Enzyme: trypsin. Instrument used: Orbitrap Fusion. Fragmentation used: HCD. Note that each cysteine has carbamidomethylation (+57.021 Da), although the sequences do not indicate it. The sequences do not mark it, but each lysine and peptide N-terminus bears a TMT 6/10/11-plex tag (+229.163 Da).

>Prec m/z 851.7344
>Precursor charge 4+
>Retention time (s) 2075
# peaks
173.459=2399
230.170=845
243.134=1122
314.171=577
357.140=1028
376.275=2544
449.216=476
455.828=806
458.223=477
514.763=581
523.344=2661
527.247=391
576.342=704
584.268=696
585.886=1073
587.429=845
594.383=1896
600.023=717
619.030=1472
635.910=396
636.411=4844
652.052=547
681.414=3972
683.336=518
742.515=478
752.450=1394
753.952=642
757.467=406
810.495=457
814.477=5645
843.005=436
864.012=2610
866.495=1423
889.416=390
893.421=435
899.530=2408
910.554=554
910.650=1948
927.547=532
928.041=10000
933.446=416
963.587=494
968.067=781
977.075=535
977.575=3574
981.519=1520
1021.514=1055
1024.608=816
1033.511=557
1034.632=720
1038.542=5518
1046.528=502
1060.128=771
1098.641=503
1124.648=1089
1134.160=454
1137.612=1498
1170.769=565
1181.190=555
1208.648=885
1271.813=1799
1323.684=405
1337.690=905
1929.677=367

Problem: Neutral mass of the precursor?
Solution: It comes to 3402.908 Da, via (m/z − 1.00728) × 4.

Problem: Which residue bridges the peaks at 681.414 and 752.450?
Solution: The spacing comes out at 71.036. That corresponds to alanine (A), residue mass 71.037.

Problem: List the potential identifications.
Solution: {"KPLLPYTPGSDVAGVIEAVGDNASAFK": "99%"}

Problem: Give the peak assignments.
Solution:
| m/z | ion |
|---|---|
| 230.170 | intact tag |
| 243.134 | internal-IE |
| 314.171 | internal-IEA |
| 357.140 | internal-PGSD |
| 376.275 | y1 |
| 455.828 | b4++ |
| 523.344 | y2 |
| 527.247 | internal-PGSDVA |
| 585.886 | b6++ |
| 587.429 | b1 |
| 594.383 | y3 |
| 636.411 | b7++ |
| 681.414 | y4 |
| 752.450 | y5 |
| 814.477 | b11++ |
| 864.012 | b12++ |
| 866.495 | y6 |
| 899.530 | b13++ |
| 910.650 | b4 |
| 928.041 | b14++ |
| 977.575 | b15++ |
| 981.519 | y7 |
| 1021.514 | y8-NH3 |
| 1038.542 | y8 |
| 1098.641 | b17++ |
| 1134.160 | b18++ |
| 1137.612 | y9 |
| 1170.769 | b6 |
| 1208.648 | y10 |
| 1271.813 | b7 |
| 1337.690 | y11 |

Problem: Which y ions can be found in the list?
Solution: y1, y2, y3, y4, y5, y6, y7, y8, y9, y10 and y11.

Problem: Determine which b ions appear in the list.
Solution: b1, b4, b6, b7, b11, b12, b13, b14, b15, b17 and b18.

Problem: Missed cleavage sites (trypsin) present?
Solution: There are none.